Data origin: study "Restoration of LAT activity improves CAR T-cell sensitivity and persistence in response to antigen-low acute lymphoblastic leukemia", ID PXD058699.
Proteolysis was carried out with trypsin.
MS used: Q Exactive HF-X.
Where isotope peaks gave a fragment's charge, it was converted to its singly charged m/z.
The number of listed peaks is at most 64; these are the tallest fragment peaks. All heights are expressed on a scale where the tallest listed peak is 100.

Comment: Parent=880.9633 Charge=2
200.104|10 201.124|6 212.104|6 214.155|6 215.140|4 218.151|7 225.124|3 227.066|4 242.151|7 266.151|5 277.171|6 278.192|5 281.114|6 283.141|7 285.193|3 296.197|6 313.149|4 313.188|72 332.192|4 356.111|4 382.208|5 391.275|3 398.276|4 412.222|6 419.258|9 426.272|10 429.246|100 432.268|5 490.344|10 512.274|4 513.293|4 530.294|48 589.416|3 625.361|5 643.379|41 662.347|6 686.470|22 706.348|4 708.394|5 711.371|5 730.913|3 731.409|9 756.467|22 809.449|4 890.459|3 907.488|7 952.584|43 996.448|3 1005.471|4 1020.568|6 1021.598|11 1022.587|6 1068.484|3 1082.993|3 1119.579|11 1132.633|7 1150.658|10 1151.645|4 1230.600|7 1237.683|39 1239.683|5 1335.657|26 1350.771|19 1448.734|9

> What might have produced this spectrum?
IAQLSES(+79.97)PVILTPNAK
Posterior probability: 98%

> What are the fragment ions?
200.104 internal-AQ, 201.124 y2-NH3, 212.104 internal-PN, 214.155 internal-QL-CO, 215.140 internal-LT, 218.151 y2, 242.151 internal-QL, 283.141 internal-PNA, 285.193 a3, 313.149 internal-TPN, 313.188 b3, 332.192 y3, 398.276 a4, 412.222 y4-NH3, 419.258 y8-H2O 2+, 426.272 b4, 429.246 y4, 530.294 y5, 625.361 y6-H2O, 643.379 y6, 711.371 b7-H3PO4, 756.467 y7, 907.488 b9-H3PO4, 952.584 y9, 1005.471 b9, 1020.568 b10-H3PO4, 1021.598 y10-H3PO4, 1119.579 y10, 1150.658 y11-H3PO4, 1230.600 y11-H2O, 1237.683 y12-H3PO4, 1335.657 y12, 1350.771 y13-H3PO4, 1448.734 y13

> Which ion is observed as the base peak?
At m/z 429.246 the ion is y4, which denotes the last 4 residues (PNAK), charge 1+.

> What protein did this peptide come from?
Rho GTPase-activating protein 11A (ARHGAP11A, Q6P4F7), residues 312 to 327.

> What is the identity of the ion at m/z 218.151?
m/z 218.151 corresponds to y2, i.e. the last 2 residues (AK), charge 1+.

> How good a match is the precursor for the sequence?
That is an error of 0.0 ppm, since the calculated m/z is 880.9633.